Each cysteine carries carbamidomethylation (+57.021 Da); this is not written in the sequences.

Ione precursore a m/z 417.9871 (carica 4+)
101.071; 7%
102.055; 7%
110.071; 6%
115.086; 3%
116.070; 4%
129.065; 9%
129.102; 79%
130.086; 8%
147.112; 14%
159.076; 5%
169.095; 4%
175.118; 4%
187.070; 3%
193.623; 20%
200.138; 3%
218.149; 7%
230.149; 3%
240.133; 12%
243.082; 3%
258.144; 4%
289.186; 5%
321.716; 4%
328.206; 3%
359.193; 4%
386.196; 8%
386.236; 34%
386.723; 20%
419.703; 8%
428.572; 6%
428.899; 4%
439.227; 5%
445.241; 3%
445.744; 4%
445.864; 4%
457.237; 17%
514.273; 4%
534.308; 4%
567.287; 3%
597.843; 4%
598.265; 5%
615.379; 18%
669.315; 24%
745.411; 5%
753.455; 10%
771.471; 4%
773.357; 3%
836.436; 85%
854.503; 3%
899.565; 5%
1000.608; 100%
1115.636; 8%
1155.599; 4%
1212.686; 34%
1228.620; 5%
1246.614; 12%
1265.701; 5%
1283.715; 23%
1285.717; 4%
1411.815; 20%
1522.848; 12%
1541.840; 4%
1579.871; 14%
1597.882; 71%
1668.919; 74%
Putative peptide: ELSTTTIHGSKKAPAK (85%)
PTMs: none; Calculated mass: 1667.9206 Da; Precursor mass error: -0.8 ppm; Share of listed intensity explained: 34%; Bonds covered: 5 of 15; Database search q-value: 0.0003; Neutral mass: 1667.919 Da; Residues the ladder does not order: E1-S10, A13-P14
Assignments: {"102.06": "a1", "110.07": "immonium H", "129.10": "y1-H2O", "130.09": "y1-NH3", "147.11": "y1", "193.62": "y4^2", "200.14": "y2-H2O", "218.15": "y2", "321.72": "y6^2", "386.24": "y4", "428.57": "b12^3", "1155.60": "b11", "1265.70": "b12-H2O", "1283.72": "b12", "1522.85": "y15-NH3", "1668.92": "prec"}

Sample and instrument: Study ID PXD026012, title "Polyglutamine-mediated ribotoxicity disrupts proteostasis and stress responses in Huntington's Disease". The study's record names Homo sapiens and Mus musculus. Sample conditions: method: HCD, Orbitrap MS/MS peak list (MaxQuant). The digest was prepared with trypsin. Where isotope peaks gave a fragment's charge, it was converted to its singly charged m/z.